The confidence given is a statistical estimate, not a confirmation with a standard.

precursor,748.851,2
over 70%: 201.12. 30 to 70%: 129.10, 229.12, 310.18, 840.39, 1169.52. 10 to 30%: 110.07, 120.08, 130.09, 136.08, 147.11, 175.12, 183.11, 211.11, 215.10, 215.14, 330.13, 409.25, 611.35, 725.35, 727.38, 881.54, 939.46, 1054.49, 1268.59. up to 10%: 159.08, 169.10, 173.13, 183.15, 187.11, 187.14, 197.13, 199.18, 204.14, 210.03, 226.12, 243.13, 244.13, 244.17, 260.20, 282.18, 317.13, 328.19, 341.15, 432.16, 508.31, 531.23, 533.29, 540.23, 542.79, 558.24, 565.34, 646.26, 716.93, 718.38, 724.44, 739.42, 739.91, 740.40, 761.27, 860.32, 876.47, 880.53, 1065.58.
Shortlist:
1. EVVDN[+0.9840]VDC[+57.0215]GVVYK (0.99)
Mods: deamidation on N5 and carbamidomethylation on C8; Share of listed intensity explained: 65%; Backbone bonds with an ion: 10 of 12; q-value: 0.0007; Protein: Adhesin domain-containing protein (Esi_0024_0144, D8LJ91); Position in protein: 81-93; Taxon: Ectocarpus siliculosus; Residues the ladder does not order: E1-V2, D7-C8
Ion assignments: y1 147.11; y2 310.18; y3 409.25; y4 508.31; y5 565.34; y7 840.39; y8 939.46; y9 1054.49; y10 1169.52; y11 1268.59; b2 229.12; b3 328.19; b5 558.24; y1-H2O 129.10; y1-NH3 130.09; b2-H2O 211.11; b5-H2O 540.23; a2 201.12; VD-CO internal 187.11; VD internal 215.10; C[+57.0215]GV internal 317.13; VDN[+0.9840] internal 330.13; VDC[+57.0215]G internal 432.16; immonium Y 136.08

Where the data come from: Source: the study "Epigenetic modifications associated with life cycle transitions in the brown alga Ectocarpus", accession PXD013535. This sample is of Ectocarpus siliculosus origin. Sample conditions: strain: Ec32; material: histones from isolated nuclei; extract: acid-extracted histones, SDS-PAGE gel band, protease digest. Digestion protease: trypsin. Instrument: Q Exactive HF-X (fragmentation by HCD).